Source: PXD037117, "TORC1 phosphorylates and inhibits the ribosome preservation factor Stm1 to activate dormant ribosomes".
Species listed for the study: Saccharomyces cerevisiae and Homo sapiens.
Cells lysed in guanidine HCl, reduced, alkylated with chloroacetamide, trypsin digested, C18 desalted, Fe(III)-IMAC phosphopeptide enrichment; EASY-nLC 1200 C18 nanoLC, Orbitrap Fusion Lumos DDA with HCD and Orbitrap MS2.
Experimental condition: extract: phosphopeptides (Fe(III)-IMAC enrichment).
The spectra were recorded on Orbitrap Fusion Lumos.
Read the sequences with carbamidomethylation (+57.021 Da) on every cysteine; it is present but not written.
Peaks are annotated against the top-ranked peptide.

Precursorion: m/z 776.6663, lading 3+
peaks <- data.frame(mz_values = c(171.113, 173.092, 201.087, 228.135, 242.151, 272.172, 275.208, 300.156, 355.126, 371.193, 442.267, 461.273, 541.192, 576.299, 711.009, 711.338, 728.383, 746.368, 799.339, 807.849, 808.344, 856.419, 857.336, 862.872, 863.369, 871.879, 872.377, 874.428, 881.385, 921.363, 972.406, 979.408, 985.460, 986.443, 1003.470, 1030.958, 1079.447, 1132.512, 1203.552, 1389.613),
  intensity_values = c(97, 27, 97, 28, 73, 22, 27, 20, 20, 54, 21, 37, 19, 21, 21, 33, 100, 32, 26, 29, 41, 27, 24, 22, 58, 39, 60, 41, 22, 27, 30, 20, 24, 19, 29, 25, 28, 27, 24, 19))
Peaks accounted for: y(2)+ +KK = 275.208, y(4)+ +GE = 461.273, y(5)+ +D = 576.299, y(9)+ = 972.406, y(18)++ = 979.408, y(20)++ +AE = 1079.447, b(2)+ +GL = 171.113, b(3)+ +A = 242.151, b(4)+ +E = 371.193, y(7)-H3PO4+ = 746.368, y(9)-H3PO4+ = 874.428, y(10)-H3PO4+ = 1003.470, y(11)-H3PO4+ = 1132.512, y(12)-H3PO4+ = 1203.552, y(14)-H3PO4+ = 1389.613, y(16)-NH3++ = 857.336, y(17)-NH3++ = 921.363, int. AT = 173.092, int. AE = 201.087, int. VQ = 228.135, int. AEV = 300.156
Suggested sequence: GLAEVQQDGEAEEGATS(+79.97)DGEKK [65%] or GLAEVQQDGEAEEGAT(+79.97)SDGEKK [30%]
These differ only in where the modification sits.
Precursor neutral mass: 2326.977 Da